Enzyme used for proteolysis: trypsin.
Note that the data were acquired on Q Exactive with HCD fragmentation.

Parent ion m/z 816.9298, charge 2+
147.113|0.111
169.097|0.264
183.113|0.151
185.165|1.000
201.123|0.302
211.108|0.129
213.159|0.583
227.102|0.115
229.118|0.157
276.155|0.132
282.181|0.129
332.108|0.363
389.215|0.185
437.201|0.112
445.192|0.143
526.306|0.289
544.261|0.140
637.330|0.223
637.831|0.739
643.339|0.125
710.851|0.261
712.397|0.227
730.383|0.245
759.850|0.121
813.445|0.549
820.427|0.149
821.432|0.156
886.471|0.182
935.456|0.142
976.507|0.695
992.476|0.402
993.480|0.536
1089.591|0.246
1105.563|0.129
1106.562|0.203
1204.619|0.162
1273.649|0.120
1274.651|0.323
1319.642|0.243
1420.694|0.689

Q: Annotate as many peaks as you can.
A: 147.113 [y1 +K]; 276.155 [y2 +E]; 712.397 [y6]; 813.445 [y7 +T]; 976.507 [y8 +Y]; 1089.591 [y9 +L]; 1204.619 [y10 +D]; 1319.642 [y11 +D]; 1420.694 [y12 +T]; 710.851 [y12++]; 213.159 [b2 +LV]; 544.261 [b5 +TDD]; 185.165 [a2]; 183.113 [VT-H2O internal]; 201.123 [VT internal]; 229.118 [DL internal]; 332.108 [TDD internal]; 445.192 [TDDL internal]

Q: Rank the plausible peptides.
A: LVTDDLYTSVHIEK (firm)

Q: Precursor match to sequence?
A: The deviation from the calculated m/z of 816.9276 is +2.7 ppm.

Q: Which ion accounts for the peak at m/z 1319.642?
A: You are looking at y11 at m/z 1319.642, which corresponds to the last 11 residues (DDLYTSVHIEK), charge 1+.